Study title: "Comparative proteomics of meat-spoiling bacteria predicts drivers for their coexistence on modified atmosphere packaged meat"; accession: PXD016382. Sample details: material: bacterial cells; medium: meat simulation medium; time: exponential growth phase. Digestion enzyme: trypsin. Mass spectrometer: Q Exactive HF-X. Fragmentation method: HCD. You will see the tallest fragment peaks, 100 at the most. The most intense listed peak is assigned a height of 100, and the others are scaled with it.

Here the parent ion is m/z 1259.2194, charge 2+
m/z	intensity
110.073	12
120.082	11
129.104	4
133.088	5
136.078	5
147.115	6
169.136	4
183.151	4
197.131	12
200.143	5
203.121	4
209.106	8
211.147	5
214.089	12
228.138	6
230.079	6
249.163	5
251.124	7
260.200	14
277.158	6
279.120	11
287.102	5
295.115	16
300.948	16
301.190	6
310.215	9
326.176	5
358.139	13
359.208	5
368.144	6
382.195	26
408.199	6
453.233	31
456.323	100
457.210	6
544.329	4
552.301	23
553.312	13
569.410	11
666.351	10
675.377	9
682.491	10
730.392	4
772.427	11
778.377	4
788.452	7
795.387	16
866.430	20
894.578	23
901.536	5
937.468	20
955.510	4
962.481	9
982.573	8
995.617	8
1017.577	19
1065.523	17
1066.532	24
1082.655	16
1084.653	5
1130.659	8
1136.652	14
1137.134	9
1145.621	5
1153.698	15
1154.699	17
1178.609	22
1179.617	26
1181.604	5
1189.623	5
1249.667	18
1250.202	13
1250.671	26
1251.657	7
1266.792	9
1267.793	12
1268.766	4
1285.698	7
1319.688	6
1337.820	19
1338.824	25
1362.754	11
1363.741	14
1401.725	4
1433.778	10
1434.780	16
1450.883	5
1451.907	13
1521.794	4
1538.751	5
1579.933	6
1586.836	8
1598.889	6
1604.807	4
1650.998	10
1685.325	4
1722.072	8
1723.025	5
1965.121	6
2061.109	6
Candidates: {"LMHAVNEAAQIALASTPDLLPVLK picked at isotope +2": "95%"}
Modified residues: none
Measured neutral mass: 2516.424 Da (M+2 peak)
Ion assignments: Imm-H 110.073 | y1-H2O 129.104 | y1 147.115 | internal PV-CO 169.136 | internal LP-CO 183.151 | internal PV 197.131 | internal HA 209.106 | internal LP 211.147 | y2 260.200 | internal LPV 310.215 | internal PDL 326.176 | b3 382.195 | b4 453.233 | y4 456.323 | b5 552.301 | y5 569.410 | b6 666.351 | y6 682.491 | b7-NH3 778.377 | b7 795.387 | b8 866.430 | y8 894.578 | b9 937.468 | y19++ 982.573 | y9 995.617 | b10 1065.523 | b10 isotope 1066.532 | y10 1082.655 | y11-NH3 1136.652 | y11 1153.698 | y11 isotope 1154.699 | b11 1178.609 | b11 isotope 1179.617 | b12 1249.667 | b12 isotope 1250.671 | y12 1266.792 | y12 isotope 1267.793 | y13 1337.820 | y13 isotope 1338.824 | b13 1362.754 | b14 1433.778 | b14 isotope 1434.780 | y14 1450.883 | b16-NH3 1604.807